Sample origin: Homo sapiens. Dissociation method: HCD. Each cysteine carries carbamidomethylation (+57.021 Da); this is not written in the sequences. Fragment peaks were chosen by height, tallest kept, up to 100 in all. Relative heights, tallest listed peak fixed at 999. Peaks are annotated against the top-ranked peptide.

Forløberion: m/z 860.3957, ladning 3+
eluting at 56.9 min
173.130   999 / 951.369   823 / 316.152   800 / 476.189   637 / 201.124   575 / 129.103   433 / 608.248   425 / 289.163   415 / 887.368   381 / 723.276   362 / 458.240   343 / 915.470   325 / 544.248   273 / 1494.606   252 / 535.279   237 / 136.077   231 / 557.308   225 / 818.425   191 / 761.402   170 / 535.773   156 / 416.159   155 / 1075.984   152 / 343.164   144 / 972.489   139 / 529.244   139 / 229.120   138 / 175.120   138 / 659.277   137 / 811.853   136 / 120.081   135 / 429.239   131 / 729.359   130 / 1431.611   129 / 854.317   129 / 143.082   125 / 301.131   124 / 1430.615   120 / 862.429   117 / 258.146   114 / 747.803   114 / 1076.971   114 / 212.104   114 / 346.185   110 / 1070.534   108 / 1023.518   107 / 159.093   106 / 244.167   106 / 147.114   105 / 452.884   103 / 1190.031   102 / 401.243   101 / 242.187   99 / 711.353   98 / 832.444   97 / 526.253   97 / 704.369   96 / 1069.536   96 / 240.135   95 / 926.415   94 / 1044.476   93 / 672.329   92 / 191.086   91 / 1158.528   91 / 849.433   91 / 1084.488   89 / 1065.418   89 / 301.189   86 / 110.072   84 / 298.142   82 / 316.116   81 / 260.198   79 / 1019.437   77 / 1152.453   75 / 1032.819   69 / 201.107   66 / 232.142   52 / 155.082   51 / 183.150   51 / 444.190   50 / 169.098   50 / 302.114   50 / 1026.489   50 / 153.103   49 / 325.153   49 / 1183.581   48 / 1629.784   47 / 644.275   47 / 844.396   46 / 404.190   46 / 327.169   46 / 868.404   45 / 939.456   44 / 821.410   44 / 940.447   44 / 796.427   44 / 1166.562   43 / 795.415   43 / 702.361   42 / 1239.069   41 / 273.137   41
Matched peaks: 159.093 W immonium, 169.098 internal PA, 173.130 a2, 175.120 y1, 201.124 b2, 212.104 internal NP, 229.120 internal ID, 242.187 internal LK, 273.137 internal NW-CO, 289.163 y2, 298.142 b3-H2O, 301.131 internal NW, 302.114 internal WD, 316.152 b3, 343.164 internal DLN, 401.243 a4, 404.190 y3, 416.159 internal NWD, 429.239 b4, 444.190 y8-CH4SO 2+, 476.189 y8 2+, 526.253 b5-NH3, 529.244 internal DLNW, 544.248 y5-CH4SO, 608.248 y5, 659.277 y6-CH4SO, 711.353 b6-H2O, 723.276 y6, 729.359 b6, 747.803 y14 2+, 811.853 y15 2+, 844.396 b7, 854.317 y7, 868.404 y16 2+, 887.368 y8-CH4SO, 939.456 b8-H2O, 940.447 b8-NH3, 951.369 y8, 1065.418 y9, 1075.984 y19 2+, 1152.453 y10, 1190.031 y21 2+, 1494.606 y14
Call: SIDLNWDLKPASSSNPMDGM[+15.9949]DNR
Chance of being right: 99%
Molecular formula: C106H167N31O40S2; Error: +8.7 ppm; Bond coverage: 16 of 22; Protein match: F-box only protein 42 (FBXO42, Q6P3S6); Species: Homo sapiens; Measured neutral mass: 2578.165 Da